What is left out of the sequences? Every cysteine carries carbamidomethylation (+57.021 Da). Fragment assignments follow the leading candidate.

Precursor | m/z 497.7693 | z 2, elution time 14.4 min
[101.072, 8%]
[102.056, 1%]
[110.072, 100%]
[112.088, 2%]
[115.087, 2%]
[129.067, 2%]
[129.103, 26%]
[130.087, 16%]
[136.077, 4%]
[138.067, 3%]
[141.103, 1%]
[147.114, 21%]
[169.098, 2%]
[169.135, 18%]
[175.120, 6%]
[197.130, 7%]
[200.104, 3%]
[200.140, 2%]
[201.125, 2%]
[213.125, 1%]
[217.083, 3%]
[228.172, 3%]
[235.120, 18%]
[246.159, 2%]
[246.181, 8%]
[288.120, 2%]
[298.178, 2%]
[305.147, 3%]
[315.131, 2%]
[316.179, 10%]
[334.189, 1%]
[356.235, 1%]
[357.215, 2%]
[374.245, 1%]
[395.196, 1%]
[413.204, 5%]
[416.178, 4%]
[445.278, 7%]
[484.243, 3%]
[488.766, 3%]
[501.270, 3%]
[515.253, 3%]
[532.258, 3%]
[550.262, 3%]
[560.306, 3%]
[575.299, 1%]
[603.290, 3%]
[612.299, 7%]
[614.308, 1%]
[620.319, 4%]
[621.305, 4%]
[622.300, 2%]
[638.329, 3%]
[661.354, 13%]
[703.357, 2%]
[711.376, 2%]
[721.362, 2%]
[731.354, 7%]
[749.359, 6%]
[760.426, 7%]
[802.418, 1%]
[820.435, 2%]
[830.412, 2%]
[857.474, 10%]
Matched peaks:
101.072	immonium Q
110.072	immonium H
129.103	y1-H2O
130.087	y1-NH3
147.114	y1
169.135	internal PV-CO
197.130	internal PV
200.104	internal AQ
201.125	internal VT
217.083	internal TD
228.172	y2-H2O
235.120	b2
246.181	y2
288.120	internal TDA
298.178	internal PVT
315.131	internal DAQ
316.179	b3-H2O
334.189	b3
357.215	y3-NH3
374.245	y3
413.204	internal PVTD
416.178	internal TDAQ
445.278	y4
484.243	internal PVTDA
488.766	precursor-H2O^2+
532.258	b5-H2O
550.262	b5
560.306	y5
603.290	b6-H2O
612.299	internal PVTDAQ
621.305	b6
661.354	y6
721.362	a7
731.354	b7-H2O
749.359	b7
760.426	y7
830.412	b8-H2O
857.474	y8
Possible sequences:
- HPVTDAQVK: 0.99
Mods: none; Chemical formula: C43H71N13O14; Mass error: -0.3 ppm; Cleavages seen: 8 of 8; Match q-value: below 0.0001; Source protein: Probable parvulin-type peptidyl-prolyl cis-trans isomerase (BB3803, Q7WCX5); Residues: 106-114; Order taken from the database: none

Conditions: The biological source of the sample is Bordetella bronchiseptica. The study examines how Bordetella species cope with copper excess. Bacteria grown in Stainer-Scholte medium with or without 2 mM CuSO4 were analysed by shotgun proteomics of soluble and insoluble fractions to find copper-induced proteins. The protease used was trypsin. Instrument | Q Exactive.